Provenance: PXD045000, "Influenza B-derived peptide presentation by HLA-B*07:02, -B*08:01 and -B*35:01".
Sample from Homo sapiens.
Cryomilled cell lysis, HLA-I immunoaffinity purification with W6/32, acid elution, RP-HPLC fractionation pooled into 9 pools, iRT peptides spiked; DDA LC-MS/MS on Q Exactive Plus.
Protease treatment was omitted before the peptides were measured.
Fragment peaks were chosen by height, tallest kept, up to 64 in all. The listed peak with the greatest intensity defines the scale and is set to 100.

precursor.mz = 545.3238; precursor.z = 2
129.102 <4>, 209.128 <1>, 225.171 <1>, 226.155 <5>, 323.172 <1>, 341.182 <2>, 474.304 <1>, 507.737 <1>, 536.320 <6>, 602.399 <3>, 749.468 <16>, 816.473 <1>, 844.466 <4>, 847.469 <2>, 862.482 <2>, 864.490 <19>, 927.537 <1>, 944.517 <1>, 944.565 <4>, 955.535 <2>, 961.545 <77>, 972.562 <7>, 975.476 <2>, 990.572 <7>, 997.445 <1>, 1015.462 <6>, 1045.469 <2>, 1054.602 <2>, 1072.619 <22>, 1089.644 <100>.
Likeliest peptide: KPDFKRSIV (confidence 99%)
Modified residues: none; Molecular formula: C50H84N14O13; Error: -1.1 ppm; Bonds covered: 6 of 8; Source protein: S1 RNA-binding domain-containing protein 1 (SRBD1, Q8N5C6); Residues: 903-911; Neutral mass: 1088.633 Da; Order taken from the database: R6-I8
Annotated peaks:
- 474.304: y4
- 602.399: y5
- 749.468: y6
- 864.490: y7
- 961.545: y8
- 226.155: b2
- 341.182: b3
- 972.562: b8
- 847.469: y7-NH3
- 944.517: y8-NH3
- 209.128: b2-NH3
- 323.172: b3-H2O
- 955.535: b8-NH3
- 944.565: a8
- 536.320: precursor-H2O²⁺
- 1089.644: precursor